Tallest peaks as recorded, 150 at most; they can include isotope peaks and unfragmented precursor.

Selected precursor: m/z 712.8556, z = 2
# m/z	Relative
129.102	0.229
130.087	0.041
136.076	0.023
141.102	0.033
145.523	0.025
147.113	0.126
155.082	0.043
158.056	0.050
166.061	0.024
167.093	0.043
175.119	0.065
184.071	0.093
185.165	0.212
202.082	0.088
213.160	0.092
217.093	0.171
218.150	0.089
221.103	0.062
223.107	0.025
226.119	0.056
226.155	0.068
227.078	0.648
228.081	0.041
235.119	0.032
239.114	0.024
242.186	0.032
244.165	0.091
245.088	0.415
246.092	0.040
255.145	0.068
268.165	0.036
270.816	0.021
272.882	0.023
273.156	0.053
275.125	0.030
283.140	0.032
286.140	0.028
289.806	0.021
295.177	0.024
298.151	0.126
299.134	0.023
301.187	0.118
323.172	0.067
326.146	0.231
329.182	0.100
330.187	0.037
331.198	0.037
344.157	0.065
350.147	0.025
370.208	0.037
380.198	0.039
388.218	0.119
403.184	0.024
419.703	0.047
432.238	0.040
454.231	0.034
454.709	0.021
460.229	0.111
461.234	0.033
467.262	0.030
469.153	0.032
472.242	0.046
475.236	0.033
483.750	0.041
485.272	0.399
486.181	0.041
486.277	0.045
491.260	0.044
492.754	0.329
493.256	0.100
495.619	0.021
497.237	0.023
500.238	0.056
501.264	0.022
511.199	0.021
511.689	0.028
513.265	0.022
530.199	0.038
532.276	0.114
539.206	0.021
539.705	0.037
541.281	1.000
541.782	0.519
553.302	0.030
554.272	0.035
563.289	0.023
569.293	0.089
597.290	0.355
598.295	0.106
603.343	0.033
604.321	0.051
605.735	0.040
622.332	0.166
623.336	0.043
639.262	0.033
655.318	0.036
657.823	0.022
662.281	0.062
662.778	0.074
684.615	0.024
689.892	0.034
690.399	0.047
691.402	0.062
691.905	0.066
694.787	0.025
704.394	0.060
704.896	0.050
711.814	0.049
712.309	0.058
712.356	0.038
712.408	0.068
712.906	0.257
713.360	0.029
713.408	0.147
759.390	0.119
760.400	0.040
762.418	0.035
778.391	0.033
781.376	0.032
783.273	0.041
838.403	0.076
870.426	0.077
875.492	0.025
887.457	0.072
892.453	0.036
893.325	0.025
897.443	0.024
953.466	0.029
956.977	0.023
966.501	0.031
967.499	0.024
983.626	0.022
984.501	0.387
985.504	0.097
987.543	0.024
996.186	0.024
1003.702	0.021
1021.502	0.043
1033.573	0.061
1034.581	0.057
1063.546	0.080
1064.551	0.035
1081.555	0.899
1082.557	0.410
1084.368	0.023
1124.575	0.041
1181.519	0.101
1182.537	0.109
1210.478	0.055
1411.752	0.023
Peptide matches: {"[+43.0058]-GGSVPPQHHPSGPK": "99%"}
Modifications: carbamylation on the N-terminus; Precursor error: +0.7 ppm; Bond coverage: 11 of 13; From protein: Sorting nexin-18 (SNX18, Q96RF0); Location: 207-220; Protein's organism: Homo sapiens; Measured neutral mass: 1423.697 Da
Ion assignments:
ion	m/z
y1	147.113
y2	244.165
y3	301.187
y4	388.218
y5	485.272
y6	622.332
y7	759.390
y7++	380.198
y9	984.501
y9++	492.754
y10	1081.555
y10++	541.281
b2	158.056
b3	245.088
b4	344.157
y1-H2O	129.102
y1-NH3	130.087
y2-H2O	226.155
y4-H2O	370.208
y5-H2O	467.262
y6-H2O	604.321
y8-NH3	870.426
y9-H2O++	483.750
y10-H2O	1063.546
y10-H2O++	532.276
b3-H2O	227.078
b4-H2O	326.146
a3	217.093
int. GP	155.082
int. PQ	226.119
int. HP	235.119
int. HH	275.125
int. PPQ	323.172
int. QHH	403.184
int. PPQH	460.229
int. PQHH	500.238
int. PPQHH	597.290
b3-H2O isotope	228.081
b3 isotope	246.092
int. PPQH isotope	461.234
y5 isotope	486.277
y9++ isotope	493.256
y10++ isotope	541.782
int. PPQHH isotope	598.295
y6 isotope	623.336
y7 isotope	760.400
y9 isotope	985.504
y10-H2O isotope	1064.551
y10 isotope	1082.557

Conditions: This sample is of Homo sapiens origin. The sample: clinical group: histologically normal; time: adult; material: monocytes; extract: basic reversed-phase peptide fractionation; method: basic reversed-phase fractionation, LTQ Orbitrap Elite; fraction: 13. Protease for the digest: trypsin. For these spectra the fragmentation method was HCD.